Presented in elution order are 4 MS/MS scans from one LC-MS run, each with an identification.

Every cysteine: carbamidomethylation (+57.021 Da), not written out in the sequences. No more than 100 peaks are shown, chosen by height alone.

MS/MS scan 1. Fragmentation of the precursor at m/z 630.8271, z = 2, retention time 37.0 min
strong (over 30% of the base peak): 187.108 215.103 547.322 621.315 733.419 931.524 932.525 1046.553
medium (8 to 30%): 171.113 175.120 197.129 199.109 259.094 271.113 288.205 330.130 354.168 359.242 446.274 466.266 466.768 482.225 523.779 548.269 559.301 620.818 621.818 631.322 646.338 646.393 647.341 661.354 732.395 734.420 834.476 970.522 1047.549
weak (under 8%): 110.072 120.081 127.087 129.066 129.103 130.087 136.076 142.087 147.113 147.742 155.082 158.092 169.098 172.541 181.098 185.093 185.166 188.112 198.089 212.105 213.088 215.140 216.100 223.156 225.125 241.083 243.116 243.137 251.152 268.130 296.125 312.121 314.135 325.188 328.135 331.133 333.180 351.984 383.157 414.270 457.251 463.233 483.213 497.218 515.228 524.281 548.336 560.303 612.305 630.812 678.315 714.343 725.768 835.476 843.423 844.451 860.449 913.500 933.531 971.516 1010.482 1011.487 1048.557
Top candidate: DVDPTSVTSALR
P(correct): 99%
Share of listed intensity explained: 61%
Peak identities:
158.092,y1-NH3
171.113,int(PT-CO)
175.120,y1
181.098,int(PT-H2O)
185.093,int(DP-CO)
187.108,a2
188.112,a2 iso1
199.109,int(PT)
213.088,int(DP)
215.103,b2
288.205,y2
296.125,int(DPT-H2O)
312.121,b3-H2O
314.135,int(DPT)
330.130,b3
331.133,b3 iso1
359.242,y3
446.274,y4
466.266,y9++
466.768,y9++ iso1
523.779,y10++
524.281,y10++ iso1
547.322,y5
646.393,y6
733.419,y7
734.420,y7 iso1
834.476,y8
835.476,y8 iso1
931.524,y9
932.525,y9 iso1
933.531,y9 iso2
1046.553,y10
1047.549,y10 iso1
1048.557,y10 iso2

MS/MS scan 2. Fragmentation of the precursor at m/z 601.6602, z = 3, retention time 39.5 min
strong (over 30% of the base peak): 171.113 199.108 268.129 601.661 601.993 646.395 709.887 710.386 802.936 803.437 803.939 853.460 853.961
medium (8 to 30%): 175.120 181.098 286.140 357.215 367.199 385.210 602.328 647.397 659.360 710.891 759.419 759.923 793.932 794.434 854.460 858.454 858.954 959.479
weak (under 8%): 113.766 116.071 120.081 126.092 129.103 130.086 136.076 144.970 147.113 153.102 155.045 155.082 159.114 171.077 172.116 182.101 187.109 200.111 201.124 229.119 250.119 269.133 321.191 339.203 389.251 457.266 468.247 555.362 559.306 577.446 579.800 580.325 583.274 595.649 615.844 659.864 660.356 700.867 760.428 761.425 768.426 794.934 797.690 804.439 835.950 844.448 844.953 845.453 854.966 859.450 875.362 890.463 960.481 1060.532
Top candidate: PTSVTSALREDGSLTIR
P(correct): 99%
Share of listed intensity explained: 90%
Peak identities:
159.114,int(SV-CO)
171.113,a2
172.116,a2 iso1
175.120,y1
181.098,b2-H2O
182.101,b2-H2O iso1
187.109,int(SV)
199.108,b2
200.111,b2 iso1
201.124,int(VT)
268.129,b3-H2O
269.133,b3-H2O iso1
286.140,b3
357.215,a4
367.199,b4-H2O
385.210,b4
389.251,y3
457.266,b9++
468.247,b5-H2O
580.325,y10++
595.649,prec-H2O+++
601.661,prec+++
601.993,prec+++ iso1
602.328,prec+++ iso2
615.844,y11++
646.395,y6
647.397,y6 iso1
659.360,y12++
659.864,y12++ iso1
709.887,y13++
710.386,y13++ iso1
710.891,y13++ iso2
759.419,y14++
759.923,y14++ iso1
760.428,y14++ iso2
793.932,y15-H2O++
794.434,y15-NH3++
794.934,y15-NH3++ iso1
802.936,y15++
803.437,y15++ iso1
803.939,y15++ iso2
804.439,y15++ iso3
844.448,y16-H2O++
844.953,y16-NH3++
845.453,y16-NH3++ iso1
853.460,y16++
853.961,y16++ iso1
854.460,y16++ iso2
854.966,y16++ iso3
890.463,y8

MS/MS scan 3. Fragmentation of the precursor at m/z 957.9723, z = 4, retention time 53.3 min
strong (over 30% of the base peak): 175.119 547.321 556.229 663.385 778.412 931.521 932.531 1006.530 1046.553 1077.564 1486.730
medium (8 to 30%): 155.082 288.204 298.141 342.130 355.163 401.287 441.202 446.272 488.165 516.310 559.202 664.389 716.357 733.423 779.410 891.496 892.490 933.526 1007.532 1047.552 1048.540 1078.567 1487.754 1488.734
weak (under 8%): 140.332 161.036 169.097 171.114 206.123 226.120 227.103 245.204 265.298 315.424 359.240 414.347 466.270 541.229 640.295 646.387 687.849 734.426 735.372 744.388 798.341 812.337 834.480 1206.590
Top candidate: RAEKLAADGTVMNTFAHKCQLPEDVDPTSVTSALR
P(correct): 90%
Share of listed intensity explained: 46%
Peak identities:
175.119,y1
227.103,int(PE)
288.204,y2
342.130,int(PED)
359.240,y3
441.202,int(PEDV)
446.272,y4
466.270,y9++
547.321,y5
556.229,int(PEDVD)
646.387,y6
733.423,y7
734.426,y7 iso1
735.372,y14-NH3++
834.480,y8
931.521,y9
932.531,y9 iso1
933.526,y9 iso2
1046.553,y10
1047.552,y10 iso1
1486.730,y14

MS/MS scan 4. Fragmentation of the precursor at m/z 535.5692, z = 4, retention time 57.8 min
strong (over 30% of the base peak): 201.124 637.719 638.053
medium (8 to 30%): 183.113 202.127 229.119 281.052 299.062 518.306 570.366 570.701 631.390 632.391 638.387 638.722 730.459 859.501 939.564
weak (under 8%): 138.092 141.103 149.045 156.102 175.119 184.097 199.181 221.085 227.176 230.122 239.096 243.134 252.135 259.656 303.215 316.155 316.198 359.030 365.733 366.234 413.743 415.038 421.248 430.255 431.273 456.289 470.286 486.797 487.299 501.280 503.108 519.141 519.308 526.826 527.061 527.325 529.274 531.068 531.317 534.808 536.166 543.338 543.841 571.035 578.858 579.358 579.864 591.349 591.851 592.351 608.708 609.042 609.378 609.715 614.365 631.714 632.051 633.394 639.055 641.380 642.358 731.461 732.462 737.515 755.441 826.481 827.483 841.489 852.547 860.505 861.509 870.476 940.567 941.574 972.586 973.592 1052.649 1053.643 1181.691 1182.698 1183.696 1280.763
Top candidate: DLSDGLRLIALLEVLSQKR
P(correct): 99%
Share of listed intensity explained: 74%
Peak identities:
175.119,y1
199.181,int(LI-CO)
201.124,a2
202.127,a2 iso1
227.176,int(LI)
229.119,b2
230.122,b2 iso1
243.134,int(LE)
259.656,y4++
303.215,y2
316.155,b3
316.198,y5++
365.733,y6++
366.234,y6++ iso1
421.248,y7-H2O++
430.255,y7++
431.273,y3
486.797,y8++
487.299,y8++ iso1
501.280,y4-NH3
518.306,y4
519.308,y4 iso1
531.068,prec-H2O++++
531.317,prec-NH3++++
543.338,y9++
543.841,y9++ iso1
570.366,y15+++
570.701,y15+++ iso1
571.035,y15+++ iso2
578.858,y10++
579.358,y10++ iso1
579.864,y10++ iso2
608.708,y16+++
609.042,y16+++ iso1
609.378,y16+++ iso2
609.715,y16+++ iso3
614.365,y5-NH3
631.390,y5
632.391,y5 iso1
633.394,y5 iso2
637.719,y17+++
638.053,y17+++ iso1
638.387,y17+++ iso2
638.722,y17+++ iso3
730.459,y6
731.461,y6 iso1
732.462,y6 iso2
841.489,y7-H2O
859.501,y7
860.505,y7 iso1
861.509,y7 iso2
870.476,b8
972.586,y8
973.592,y8 iso1
1280.763,b12

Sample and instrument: The sample derives from Homo sapiens. Fragmentation | HCD.